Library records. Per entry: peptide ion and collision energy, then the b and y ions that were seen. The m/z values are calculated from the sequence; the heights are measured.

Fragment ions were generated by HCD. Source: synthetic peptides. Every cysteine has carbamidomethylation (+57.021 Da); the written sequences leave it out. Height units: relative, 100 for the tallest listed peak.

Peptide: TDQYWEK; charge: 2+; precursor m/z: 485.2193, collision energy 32
147.113[46] [y1] 217.082[72] [b2] 276.155[56] [y2] 345.140[27] [b3] 377.182[4] [y5++] 462.235[97] [y3]
508.204[7] [b4] 625.298[100] [y4] 694.283[4] [b5] 753.357[73] [y5] 868.384[84] [y6]

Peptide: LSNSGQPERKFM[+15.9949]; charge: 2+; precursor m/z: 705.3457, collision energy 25
166.053[48] [y1] 201.123[8] [b2] 313.122[19] [y2] 476.239[15] [y7++] 548.266[17] [y9++] 549.289[13] [b10++]
587.278[36] [b6] 597.318[19] [y4] 605.288[60] [y10++] 622.823[79] [b11++] 648.804[30] [y11++] 823.413[100] [y6]
1008.493[22] [y8] 1097.570[25] [b10]

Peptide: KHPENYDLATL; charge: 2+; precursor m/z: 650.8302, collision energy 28
132.102[14] [y1] 233.150[100] [y2] 266.161[30] [b2] 304.187[6] [y3] 363.214[1] [b3] 417.271[2] [y4]
442.698[19] [b7++] 492.257[4] [b4] 499.241[35] [b8++] 534.759[47] [b9++] 585.283[40] [b10++] 606.299[3] [b5]
769.363[4] [b6] 884.390[28] [b7] 997.474[32] [b8] 1035.499[8] [y9] 1068.511[76] [b9] 1169.559[7] [b10]

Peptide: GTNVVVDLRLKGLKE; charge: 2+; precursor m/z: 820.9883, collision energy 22
148.060[7] [y1] 273.119[7] [b3] 276.155[14] [y2] 372.188[14] [b4] 389.239[3] [y3] 446.261[23] [y4]
471.256[12] [b5] 570.325[5] [b6] 574.356[4] [y5] 635.398[7] [y11++] 683.414[9] [b13++] 684.932[4] [y12++]
685.352[8] [b7] 741.954[5] [y13++] 747.462[100] [b14++] 798.436[4] [b8] 956.625[17] [y8] 1067.621[3] [b10]
1071.652[9] [y9] 1170.720[13] [y10] 1195.716[14] [b11] 1365.821[9] [b13]

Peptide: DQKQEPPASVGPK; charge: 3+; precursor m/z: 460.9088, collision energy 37
147.113[7] [y1] 244.093[14] [b2] 244.166[22] [y2] 301.187[50] [y3] 315.148[1] [b5++] 328.192[11] [y7++]
363.674[2] [b6++] 372.188[6] [b3] 376.719[13] [y8++] 400.255[14] [y4] 487.287[28] [y5] 500.246[18] [b4]
558.325[38] [y6] 569.317[1] [y11++] 629.289[17] [b5] 655.377[100] [y7] 726.342[4] [b6] 752.430[21] [y8]

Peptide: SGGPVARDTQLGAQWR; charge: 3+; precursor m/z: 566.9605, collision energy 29
145.061[12] [b2] 175.119[4] [y1] 202.082[8] [b3] 245.132[1] [y3++] 280.651[1] [y4++] 299.135[3] [b4]
309.161[2] [y5++] 361.198[6] [y2] 365.703[6] [y6++] 398.203[4] [b5] 421.212[3] [b9++] 429.733[9] [y7++]
469.241[2] [b6] 480.257[1] [y8++] 485.241[9] [b10++] 489.257[13] [y3] 541.783[3] [b11++] 560.294[17] [y4]
605.812[1] [b13++] 615.821[10] [y10++] 617.315[100] [y5] 625.342[1] [b7] 651.339[48] [y11++] 669.842[1] [b14++]
700.873[25] [y12++] 730.399[38] [y6] 740.369[5] [b8] 749.400[37] [y13++] 762.881[1] [b15++] 777.910[26] [y14++]
806.421[16] [y15++] 841.416[7] [b9] 858.458[4] [y7] 959.506[1] [y8] 969.475[20] [b10] 1074.533[1] [y9]
1082.559[1] [b11]

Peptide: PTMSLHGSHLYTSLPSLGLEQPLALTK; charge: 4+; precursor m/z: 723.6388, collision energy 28
147.113[6] [y1] 199.108[2] [b2] 248.160[20] [y2] 321.713[15] [y6++] 361.245[14] [y3] 385.742[2] [y7++]
417.180[1] [b4] 432.282[12] [y4] 450.263[6] [y8++] 471.559[1] [b13+++] 474.721[2] [b9++] 506.806[3] [y9++]
509.254[3] [b14+++] 531.263[4] [b10++] 535.316[3] [y10++] 541.605[3] [b15+++] 545.366[5] [y5] 570.615[5] [b16+++]
591.858[2] [y11++] 608.310[3] [b17+++] 612.795[7] [b11++] 627.317[24] [b18+++] 642.419[100] [y6] 663.319[9] [b12++]
665.012[5] [b19+++] 667.323[3] [b6] 683.901[14] [y13++] 706.835[22] [b13++] 708.026[3] [b20+++] 750.712[3] [b21+++]
763.377[50] [b14++] 770.477[32] [y7] 783.063[2] [b22+++] 811.903[5] [b15++] 855.419[35] [b16++] 898.483[6] [y25+++]
899.520[53] [y8] 911.961[8] [b17++] 940.472[82] [b18++] 997.014[11] [b19++] 1012.604[10] [y9] 1061.520[12] [b10]
1061.536[12] [b20++] 1069.625[30] [y10] 1125.565[9] [b21++] 1224.583[3] [b11] 1269.741[3] [y12] 1325.631[2] [b12]
1366.794[2] [y13] 1525.747[8] [b14]

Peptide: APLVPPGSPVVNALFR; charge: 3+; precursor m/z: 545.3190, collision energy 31
169.097[28] [b2] 175.119[41] [y1] 282.181[40] [b3] 322.187[13] [y2] 381.250[32] [b4] 435.271[18] [y3]
458.274[5] [y8++] 506.309[27] [y4] 620.352[100] [y5] 627.354[38] [y12++] 719.409[68] [b8] 719.420[68] [y6]
818.488[18] [y7] 915.530[5] [b10] 915.541[5] [y8]

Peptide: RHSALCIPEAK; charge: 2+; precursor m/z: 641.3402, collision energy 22
147.113[28] [y1] 218.150[100] [y2] 419.721[10] [b7++] 444.245[92] [y4] 532.769[24] [b9++] 557.329[13] [y5]
568.287[36] [b10++] 725.351[12] [b6] 838.435[100] [b7] 1064.531[98] [b9] 1125.572[18] [y10] 1135.568[33] [b10]

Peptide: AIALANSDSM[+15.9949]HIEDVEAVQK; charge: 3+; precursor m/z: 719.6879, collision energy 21
147.113[1] [y1] 185.128[50] [b2] 256.166[50] [b3] 275.171[2] [y2] 369.250[20] [b4] 374.240[1] [y3]
440.287[13] [b5] 445.277[2] [y4] 515.774[1] [y9++] 554.330[2] [b6] 564.261[1] [b11++] 574.320[2] [y5]
584.304[1] [y10++] 620.803[1] [b12++] 641.362[1] [b7] 657.822[1] [y11++] 673.388[2] [y6] 685.324[1] [b13++]
701.338[7] [y12++] 742.838[1] [b14++] 756.389[1] [b8] 758.851[9] [y13++] 788.415[2] [y7] 792.372[1] [b15++]
802.367[17] [y14++] 856.893[1] [b16++] 859.388[62] [y15++] 892.412[1] [b17++] 894.907[100] [y16++] 917.457[3] [y8]
951.449[40] [y17++] 986.968[88] [y18++] 1030.542[1] [y9] 1043.510[1] [y19++] 1167.600[1] [y10]